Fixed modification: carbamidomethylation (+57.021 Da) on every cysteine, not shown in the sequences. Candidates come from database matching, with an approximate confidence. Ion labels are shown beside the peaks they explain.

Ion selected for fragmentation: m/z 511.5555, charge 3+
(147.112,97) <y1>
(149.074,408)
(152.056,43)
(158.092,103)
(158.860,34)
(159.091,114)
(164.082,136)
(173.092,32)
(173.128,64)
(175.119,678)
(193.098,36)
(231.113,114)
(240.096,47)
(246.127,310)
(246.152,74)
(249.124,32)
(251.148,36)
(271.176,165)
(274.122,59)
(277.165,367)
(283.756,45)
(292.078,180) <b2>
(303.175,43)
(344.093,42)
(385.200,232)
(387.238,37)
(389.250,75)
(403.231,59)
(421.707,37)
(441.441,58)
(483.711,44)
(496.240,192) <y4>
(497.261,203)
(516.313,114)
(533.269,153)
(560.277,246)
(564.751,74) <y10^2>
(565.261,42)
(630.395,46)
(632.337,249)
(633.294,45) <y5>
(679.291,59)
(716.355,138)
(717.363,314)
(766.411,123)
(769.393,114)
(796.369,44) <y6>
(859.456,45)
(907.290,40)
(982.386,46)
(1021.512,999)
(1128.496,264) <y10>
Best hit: MCISGTSYHFSDK 0.90
Formula: C65H97N17O22S2
Calculated monoisotopic mass: 1531.6436 Da
Mass error: +0.7 ppm
Explained intensity: 12%
Bond coverage: 6 of 12

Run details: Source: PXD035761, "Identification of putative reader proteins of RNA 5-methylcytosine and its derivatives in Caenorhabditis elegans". Origin (species): Caenorhabditis elegans. Experimental condition: material: whole worm lysate, RNA bait pulldown; time: gravid adult; medium: NGM plates with E. coli HB101. The peptides come from proteins digested with trypsin. The data come from Q Exactive. Note that fragments of known charge are reported as if singly charged.